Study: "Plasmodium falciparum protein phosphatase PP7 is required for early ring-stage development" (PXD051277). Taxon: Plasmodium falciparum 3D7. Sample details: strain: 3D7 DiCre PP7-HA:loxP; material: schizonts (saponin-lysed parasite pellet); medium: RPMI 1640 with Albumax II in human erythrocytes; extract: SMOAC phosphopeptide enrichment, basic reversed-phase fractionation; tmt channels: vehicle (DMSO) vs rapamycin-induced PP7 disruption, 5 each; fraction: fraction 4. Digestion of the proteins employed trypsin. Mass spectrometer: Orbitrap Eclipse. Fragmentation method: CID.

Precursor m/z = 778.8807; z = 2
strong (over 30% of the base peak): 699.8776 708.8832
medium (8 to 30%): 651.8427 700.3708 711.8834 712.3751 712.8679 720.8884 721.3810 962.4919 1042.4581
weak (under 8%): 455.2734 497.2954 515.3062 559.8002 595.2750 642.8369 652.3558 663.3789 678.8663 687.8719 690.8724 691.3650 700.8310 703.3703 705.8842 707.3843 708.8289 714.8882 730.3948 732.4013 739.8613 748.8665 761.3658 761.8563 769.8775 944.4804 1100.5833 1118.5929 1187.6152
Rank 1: (+229.16)-YRNSPDRS(+79.97)PR [fair] / (+229.16)-YRNS(+79.97)PDRSPR [speculative]
Measured neutral mass: 1555.747 Da
Annotation under the best match:
962.4919 → b6
497.2954 → y4-H3PO4
642.8369 → b9-H3PO4²⁺
732.4013 → b4-H2O
944.4804 → b6-H2O
595.2750 → y4
1118.5929 → b7
663.3789 → b3
1187.6152 → b8-H3PO4
1100.5833 → b7-H2O
769.8775 → prec-H2O²⁺
559.8002 → b7²⁺